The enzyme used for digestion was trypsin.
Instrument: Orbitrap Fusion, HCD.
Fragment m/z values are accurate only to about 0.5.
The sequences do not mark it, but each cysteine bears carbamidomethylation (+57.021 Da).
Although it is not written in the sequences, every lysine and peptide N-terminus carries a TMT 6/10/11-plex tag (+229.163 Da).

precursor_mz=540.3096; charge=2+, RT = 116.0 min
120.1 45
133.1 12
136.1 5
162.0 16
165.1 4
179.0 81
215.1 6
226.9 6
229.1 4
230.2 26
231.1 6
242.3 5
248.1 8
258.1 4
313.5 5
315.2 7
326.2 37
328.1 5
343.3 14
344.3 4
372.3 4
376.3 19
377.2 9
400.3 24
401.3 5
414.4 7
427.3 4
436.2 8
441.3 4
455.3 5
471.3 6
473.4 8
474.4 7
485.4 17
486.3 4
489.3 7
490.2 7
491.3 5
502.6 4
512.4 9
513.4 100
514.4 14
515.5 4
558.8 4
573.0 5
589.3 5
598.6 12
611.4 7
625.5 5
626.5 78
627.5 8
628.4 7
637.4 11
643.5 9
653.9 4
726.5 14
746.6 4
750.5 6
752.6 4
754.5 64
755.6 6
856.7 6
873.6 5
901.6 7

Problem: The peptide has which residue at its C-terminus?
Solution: Cysteine [C].

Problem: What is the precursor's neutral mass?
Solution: 1078.605 Da. Working: subtract the proton mass 1.00728 from the m/z, then multiply by 2.

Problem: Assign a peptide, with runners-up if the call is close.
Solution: IGLIQFC
How sure: 99%
Alternatives: none

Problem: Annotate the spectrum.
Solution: [(513.4, "b3"), (179.0, "y1"), (626.5, "b4"), (754.5, "b5"), (120.1, "F immonium"), (326.2, "y2"), (400.3, "b2"), (485.4, "a3"), (343.3, "b1"), (726.5, "a5"), (514.4, "b3+i"), (627.5, "b4+i"), (436.2, "y3-H2O"), (901.6, "b6"), (755.6, "b5+i"), (873.6, "a6"), (401.3, "b2+i"), (372.3, "a2")]

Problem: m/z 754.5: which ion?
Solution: That's b5 at m/z 754.5, in other words the first 5 residues (IGLIQ), charge 1+.

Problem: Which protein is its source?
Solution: T-complex protein 1 subunit delta (CCT4, P50991), residues 246 to 252.